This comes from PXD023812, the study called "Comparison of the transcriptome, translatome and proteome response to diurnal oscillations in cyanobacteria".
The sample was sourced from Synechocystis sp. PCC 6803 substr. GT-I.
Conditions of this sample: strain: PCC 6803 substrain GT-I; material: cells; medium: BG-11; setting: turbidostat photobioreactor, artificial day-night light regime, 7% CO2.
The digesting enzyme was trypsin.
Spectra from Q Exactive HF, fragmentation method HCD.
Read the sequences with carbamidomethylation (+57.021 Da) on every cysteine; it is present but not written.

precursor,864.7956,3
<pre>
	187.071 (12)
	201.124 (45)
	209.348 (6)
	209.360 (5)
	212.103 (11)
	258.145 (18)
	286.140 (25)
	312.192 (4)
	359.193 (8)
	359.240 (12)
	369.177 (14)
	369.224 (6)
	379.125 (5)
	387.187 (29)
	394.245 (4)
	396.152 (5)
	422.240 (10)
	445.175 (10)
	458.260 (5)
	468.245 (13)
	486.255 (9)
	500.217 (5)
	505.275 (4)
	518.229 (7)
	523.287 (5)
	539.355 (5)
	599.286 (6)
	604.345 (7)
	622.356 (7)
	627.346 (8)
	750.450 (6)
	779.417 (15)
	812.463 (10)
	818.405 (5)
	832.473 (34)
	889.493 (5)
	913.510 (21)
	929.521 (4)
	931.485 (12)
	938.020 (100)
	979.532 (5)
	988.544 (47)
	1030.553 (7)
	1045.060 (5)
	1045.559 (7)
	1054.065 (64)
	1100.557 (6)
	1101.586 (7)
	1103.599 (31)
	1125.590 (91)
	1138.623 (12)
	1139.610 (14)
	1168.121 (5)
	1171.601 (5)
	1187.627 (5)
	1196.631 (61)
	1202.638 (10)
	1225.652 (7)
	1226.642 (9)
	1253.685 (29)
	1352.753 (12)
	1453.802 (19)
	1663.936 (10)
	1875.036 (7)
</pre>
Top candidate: TVGEVMTPNPITVKPDTPLQDAIR - 0.99
Mods: none
Elemental formula: C113H190N30O37S
Calculated mass: 2591.3629 Da
Share of listed intensity explained: 82%
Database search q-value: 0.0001
Protein's organism: Synechocystis sp.
Residues the ladder does not order: T1-V2, P10-I11, P15-D16, P18-D21, A22-R24
Ions assigned:
y3	359.240
y7	812.463
y8	913.510
y10	1125.590
y11	1253.685
y11++	627.346
y12	1352.753
y13	1453.802
y15	1663.936
y15++	832.473
y16++	889.493
y17	1875.036
y17++	938.020
y18++	988.544
y19++	1054.065
y20++	1103.599
y21++	1168.121
y22++	1196.631
b2	201.124
b3	258.145
b4	387.187
b5	486.255
y18-H2O++	979.532
y19-H2O++	1045.060
y19-NH3++	1045.559
y22-H2O++	1187.627
b4-H2O	369.177
b5-H2O	468.245
b6-H2O	599.286
a4	359.193
a5	458.260
int GE	187.071
int PN	212.103
int VGE	286.140
int PIT	312.192
int PNPI	422.240
int PNPIT	523.287
int PITVK	539.355
int PNPITV	622.356